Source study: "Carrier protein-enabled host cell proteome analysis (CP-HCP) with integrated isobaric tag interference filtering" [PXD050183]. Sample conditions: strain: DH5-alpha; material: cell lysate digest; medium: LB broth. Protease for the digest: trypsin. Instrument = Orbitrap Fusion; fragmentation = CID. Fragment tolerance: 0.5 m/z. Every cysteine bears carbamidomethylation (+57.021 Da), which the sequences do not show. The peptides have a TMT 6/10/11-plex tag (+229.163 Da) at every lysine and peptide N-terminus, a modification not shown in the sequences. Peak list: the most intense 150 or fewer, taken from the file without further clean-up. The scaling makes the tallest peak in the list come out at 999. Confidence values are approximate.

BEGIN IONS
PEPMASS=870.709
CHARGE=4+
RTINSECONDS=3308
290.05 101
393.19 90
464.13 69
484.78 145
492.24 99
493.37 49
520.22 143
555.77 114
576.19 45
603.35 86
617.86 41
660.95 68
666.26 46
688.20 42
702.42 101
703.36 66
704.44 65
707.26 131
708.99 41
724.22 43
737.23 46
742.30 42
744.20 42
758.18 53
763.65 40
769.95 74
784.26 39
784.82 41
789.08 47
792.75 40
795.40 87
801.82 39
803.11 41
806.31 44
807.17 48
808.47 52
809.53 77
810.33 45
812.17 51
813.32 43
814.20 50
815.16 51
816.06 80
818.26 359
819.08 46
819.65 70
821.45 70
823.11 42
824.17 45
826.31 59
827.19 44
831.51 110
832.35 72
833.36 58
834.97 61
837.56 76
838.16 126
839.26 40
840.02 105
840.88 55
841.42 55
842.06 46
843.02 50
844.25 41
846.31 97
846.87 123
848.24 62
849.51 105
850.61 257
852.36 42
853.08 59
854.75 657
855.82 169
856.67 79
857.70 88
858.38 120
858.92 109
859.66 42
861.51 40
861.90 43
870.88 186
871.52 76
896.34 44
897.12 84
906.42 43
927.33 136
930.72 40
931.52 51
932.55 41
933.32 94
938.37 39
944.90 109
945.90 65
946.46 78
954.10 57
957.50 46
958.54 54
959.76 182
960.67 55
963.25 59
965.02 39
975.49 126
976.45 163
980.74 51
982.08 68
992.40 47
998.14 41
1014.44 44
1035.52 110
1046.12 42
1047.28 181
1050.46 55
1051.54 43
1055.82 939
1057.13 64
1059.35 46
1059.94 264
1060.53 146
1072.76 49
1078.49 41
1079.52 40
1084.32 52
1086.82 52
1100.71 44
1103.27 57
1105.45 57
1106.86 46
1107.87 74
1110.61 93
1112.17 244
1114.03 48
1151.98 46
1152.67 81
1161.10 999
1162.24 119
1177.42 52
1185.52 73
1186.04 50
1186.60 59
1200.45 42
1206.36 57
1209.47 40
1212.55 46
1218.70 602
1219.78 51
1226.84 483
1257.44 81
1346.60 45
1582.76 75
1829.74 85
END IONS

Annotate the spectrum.
603.35  y(3)
702.42  y(4)
1055.82  y(14)^2
1112.17  y(15)^2
838.16  y(18)^3
576.19  b(4)
707.26  b(5)
821.45  b(7)
484.78  b(8)^2
520.22  b(9)^2
1110.61  b(10)
555.77  b(10)^2
846.31  b(20)^3
1035.52  b(25)^3 or y(24)-H2O^3

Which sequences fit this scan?
* GAFAMGGM[+15.9949]AAFIPSKDEEHNNQVLNK: 0.95
* GAFAM[+15.9949]GGMAAFIPSKDEEHNNQVLNK: 0.05
Positional isomers that this scan does not fully resolve.